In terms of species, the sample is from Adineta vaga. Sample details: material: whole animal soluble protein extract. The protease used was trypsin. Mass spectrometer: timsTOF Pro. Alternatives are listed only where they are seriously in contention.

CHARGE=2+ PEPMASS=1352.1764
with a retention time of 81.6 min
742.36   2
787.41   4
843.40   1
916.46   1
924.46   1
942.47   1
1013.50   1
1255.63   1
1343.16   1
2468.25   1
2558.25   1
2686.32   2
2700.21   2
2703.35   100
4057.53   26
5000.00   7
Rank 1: AYHEQLTVAEITNAVFEPANQMVK - probable
Modified residues: none; Molecular formula: C120H187N31O38S; Error: +0.3 ppm; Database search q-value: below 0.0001; Stretches of unproven order: A1-L6, E10-I11, T12-F16, P18-K24
Identified fragments: {"787.41": "y7", "916.46": "y8", "742.36": "b6", "843.40": "b7", "942.47": "b8", "1013.50": "b9", "1255.63": "b11", "924.46": "b8-H2O", "1343.16": "p-H2O 2+", "2703.35": "p"}